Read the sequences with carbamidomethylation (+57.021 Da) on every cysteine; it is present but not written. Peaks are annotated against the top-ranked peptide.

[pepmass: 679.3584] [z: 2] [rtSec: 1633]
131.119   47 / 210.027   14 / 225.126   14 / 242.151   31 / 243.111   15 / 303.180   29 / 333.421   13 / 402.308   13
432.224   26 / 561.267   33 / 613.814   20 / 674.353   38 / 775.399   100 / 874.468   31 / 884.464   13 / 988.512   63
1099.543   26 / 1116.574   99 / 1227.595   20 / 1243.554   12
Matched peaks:
b(2)-NH3 225.126
b(2) 242.151
internal QN 243.111
y(2) 303.180
y(3) 432.224
y(4) 561.267
y(10)-H2O^2+ 613.814
y(5) 674.353
y(6) 775.399
y(7) 874.468
y(8) 988.512
y(9)-NH3 1099.543
y(9) 1116.574
y(10)-NH3 1227.595
Peptide: LQQNVTLEEQR (0.99)
Chemical formula: C56H96N18O21; Monoisotopic mass: 1356.6997 Da; Precursor mass error: +1.8 ppm; Share of listed intensity explained: 83%; Backbone bonds with an ion: 8 of 10; Protein's organism: Trichoplusia ni; Neutral mass: 1356.702 Da

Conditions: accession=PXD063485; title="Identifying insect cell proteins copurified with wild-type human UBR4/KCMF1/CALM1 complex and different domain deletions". The material is from Trichoplusia ni. Sample details: strain: High Five cells; material: purified recombinant human UBR4/KCMF1/CALM1 complex with copurified insect proteins; extract: HisTrap affinity and size-exclusion purification. Protease for the digest: trypsin. Instrument used: Orbitrap Exploris 480. Fragmentation used: HCD.